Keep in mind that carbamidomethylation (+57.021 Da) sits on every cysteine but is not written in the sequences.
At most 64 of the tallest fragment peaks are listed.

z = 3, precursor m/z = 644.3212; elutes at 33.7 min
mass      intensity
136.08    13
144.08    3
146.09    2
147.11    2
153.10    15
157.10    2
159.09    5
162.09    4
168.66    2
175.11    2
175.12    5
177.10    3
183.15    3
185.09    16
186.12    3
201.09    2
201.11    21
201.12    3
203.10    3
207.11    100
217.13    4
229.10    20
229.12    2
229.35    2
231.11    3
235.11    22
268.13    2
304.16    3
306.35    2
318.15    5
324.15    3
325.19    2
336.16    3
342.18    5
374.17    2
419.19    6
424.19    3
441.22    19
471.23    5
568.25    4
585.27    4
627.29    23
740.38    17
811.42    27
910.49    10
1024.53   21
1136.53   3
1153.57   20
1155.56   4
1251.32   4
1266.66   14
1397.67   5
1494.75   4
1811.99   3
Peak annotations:
mz,ion
175.12,y1 +R
304.16,y2 +E
441.22,y3 +H
627.29,y4 +W
740.38,y5 +L
811.42,y6 +A
910.49,y7 +V
1024.53,y8 +N
1153.57,y9 +E
1266.66,y10 +L
1494.75,y12 +PM
235.11,b2 +SF
336.16,b3 +T
424.19,y3-NH3
318.15,b3-H2O
419.19,b4-H2O
207.11,a2
175.11,internal-TT-CO
185.09,internal-TT-H2O
201.11,internal-PM-CO
203.10,internal-TT
229.10,internal-PM
324.15,internal-WH
342.18,internal-PML
374.17,internal-MLE
471.23,internal-PMLE
585.27,internal-PMLEN
159.09,imm. W
Top hit: SFTTPMLENVALWHER
Posterior probability: 99%
Calculated monoisotopic mass: 1929.9407 Da; Protein's organism: Helicobacter pylori; Observed mass: 1929.942 Da

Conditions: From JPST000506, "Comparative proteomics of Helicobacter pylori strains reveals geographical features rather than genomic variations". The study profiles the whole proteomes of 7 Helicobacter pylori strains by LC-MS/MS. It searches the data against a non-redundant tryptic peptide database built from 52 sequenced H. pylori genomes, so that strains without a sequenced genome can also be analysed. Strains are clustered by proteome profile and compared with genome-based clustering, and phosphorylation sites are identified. Sample details: organism: Helicobacter pylori. Cleavage enzyme: trypsin.